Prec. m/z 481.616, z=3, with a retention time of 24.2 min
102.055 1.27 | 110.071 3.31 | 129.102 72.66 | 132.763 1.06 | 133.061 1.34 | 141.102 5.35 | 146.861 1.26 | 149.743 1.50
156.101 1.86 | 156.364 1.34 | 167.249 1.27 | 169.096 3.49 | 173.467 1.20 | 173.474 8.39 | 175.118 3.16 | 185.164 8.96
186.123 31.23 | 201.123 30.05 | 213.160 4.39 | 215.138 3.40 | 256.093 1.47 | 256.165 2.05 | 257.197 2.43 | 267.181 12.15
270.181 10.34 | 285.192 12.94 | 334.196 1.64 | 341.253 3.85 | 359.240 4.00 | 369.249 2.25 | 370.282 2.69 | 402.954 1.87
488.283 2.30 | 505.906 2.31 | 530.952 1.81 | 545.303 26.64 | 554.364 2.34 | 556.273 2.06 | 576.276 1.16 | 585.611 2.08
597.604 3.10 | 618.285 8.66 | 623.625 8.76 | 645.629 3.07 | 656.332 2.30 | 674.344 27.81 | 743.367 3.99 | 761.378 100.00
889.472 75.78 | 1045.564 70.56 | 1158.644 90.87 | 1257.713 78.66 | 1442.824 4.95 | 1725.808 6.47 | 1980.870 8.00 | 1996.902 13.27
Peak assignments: y1 = 175.118; y3 = 359.240; y4 = 488.283; y5 = 545.303; y6 = 674.344; y7 = 761.378; y8 = 889.472; y10 = 1045.564; y11 = 1158.644; y12 = 1257.713; b2 = 186.123; b3 = 285.192; b6 = 554.364; y6-H2O = 656.332; y7-H2O = 743.367; b2-NH3 = 169.096; b3-H2O = 267.181; a3 = 257.197; precursor = 1442.824; internal VI-CO = 185.164; internal VI = 213.160; internal VIG = 270.181; internal KVI = 341.253; internal VIGV = 369.249; E immonium = 102.055
Suggested sequence: GKVIGVKSEGEIAR (prob. 0.99)
PTMs: none | Chemical formula: C62H111N19O20 | Theoretical neutral mass: 1441.8253 Da | Matched intensity: 74% | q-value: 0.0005 | Residues the ladder does not order: G1-K2, G5-V6, I12-A13

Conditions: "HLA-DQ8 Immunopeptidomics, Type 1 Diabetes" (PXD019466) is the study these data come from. Sample from Homo sapiens. Recorded for this sample: material: B lymphoblastoid cells (EBV-transformed), HLA-DQ8 immunopurified peptides; extract: anti-HLA-DQ immunoaffinity, acid elution. Sample preparation did not include digestion with a protease. What were the spectra measured on? Orbitrap Fusion.